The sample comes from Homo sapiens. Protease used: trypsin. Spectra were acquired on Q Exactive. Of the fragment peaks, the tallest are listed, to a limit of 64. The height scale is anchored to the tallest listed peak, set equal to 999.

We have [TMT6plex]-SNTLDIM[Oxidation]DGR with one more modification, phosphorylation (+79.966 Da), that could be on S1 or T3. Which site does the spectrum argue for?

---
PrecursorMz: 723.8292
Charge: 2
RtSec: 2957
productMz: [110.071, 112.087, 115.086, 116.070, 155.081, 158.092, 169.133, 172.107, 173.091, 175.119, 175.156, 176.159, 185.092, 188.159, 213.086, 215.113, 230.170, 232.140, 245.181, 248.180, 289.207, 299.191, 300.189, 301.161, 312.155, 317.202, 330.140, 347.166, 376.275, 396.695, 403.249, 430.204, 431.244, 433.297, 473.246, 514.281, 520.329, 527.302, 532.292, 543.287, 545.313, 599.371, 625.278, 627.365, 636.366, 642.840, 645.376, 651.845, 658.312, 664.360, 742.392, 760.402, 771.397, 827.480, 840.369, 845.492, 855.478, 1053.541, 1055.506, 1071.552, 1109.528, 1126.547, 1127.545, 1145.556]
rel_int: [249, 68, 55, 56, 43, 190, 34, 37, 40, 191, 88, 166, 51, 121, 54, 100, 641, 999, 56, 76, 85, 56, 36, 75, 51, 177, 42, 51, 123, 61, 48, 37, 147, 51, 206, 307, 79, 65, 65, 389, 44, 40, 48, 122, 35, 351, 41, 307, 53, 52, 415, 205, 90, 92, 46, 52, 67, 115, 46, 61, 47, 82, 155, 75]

T3 is the site: [TMT6plex]-SNT[Phospho]LDIM[Oxidation]DGR. The fragment evidence, b1 at 317.202 and b2 at 431.244, agrees with T3 but not with S1.

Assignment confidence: 99%
Labelled peaks: 175.119: y1 +R, 232.140: y2 +G, 347.166: y3 +D, 317.202: b1 +[TMT6plex]-S, 431.244: b2 +N, 840.369: b5 +T[Phospho]LD, 158.092: y1-NH3, 215.113: y2-NH3, 330.140: y3-NH3, 430.204: y4-CH4SO, 543.287: y5-CH4SO, 658.312: y6-CH4SO, 771.397: y7-CH4SO, 514.281: b3-H3PO4, 627.365: b4-H3PO4, 742.392: b5-H3PO4, 855.478: b6-H3PO4, 289.207: a1, 403.249: a2, 112.087: imm. R-NH3, 230.170: tag ion